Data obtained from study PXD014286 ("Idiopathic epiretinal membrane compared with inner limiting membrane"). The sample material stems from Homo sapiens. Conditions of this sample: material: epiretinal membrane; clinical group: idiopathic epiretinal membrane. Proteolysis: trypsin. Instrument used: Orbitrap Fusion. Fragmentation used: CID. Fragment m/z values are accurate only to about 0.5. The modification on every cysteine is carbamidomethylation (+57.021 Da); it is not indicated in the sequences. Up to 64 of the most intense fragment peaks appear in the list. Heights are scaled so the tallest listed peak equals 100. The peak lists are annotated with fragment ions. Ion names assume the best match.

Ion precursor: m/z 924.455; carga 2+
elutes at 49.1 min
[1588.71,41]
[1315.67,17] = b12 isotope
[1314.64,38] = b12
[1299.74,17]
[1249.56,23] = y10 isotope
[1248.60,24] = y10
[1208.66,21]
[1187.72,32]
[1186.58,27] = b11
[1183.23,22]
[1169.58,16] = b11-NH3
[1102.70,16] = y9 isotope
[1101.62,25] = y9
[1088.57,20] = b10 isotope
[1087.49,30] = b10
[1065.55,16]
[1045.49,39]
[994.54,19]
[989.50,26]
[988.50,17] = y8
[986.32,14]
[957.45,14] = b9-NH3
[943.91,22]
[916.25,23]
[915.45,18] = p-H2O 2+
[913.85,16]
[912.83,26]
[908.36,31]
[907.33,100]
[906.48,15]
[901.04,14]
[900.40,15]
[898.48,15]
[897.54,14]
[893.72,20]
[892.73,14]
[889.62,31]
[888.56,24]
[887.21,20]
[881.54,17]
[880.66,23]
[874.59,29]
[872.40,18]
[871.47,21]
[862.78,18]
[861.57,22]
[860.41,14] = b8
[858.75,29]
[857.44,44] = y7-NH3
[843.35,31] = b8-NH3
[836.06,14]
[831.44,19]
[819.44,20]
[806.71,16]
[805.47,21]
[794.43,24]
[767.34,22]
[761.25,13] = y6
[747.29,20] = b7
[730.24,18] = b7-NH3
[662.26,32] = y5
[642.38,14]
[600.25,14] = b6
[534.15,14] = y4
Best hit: GDLENAFLNLVQCIQN (prob. 90%)
Mods: only the fixed ones
Bonds covered: 6 of 15
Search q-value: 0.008
Source protein: Annexin A2 (ANXA2, P07355)
Residues: 250-265
Organism: Homo sapiens
Peptide ends: one end was not made by the enzyme
Order taken from the database: G1-A6, N9-L10, C13-N16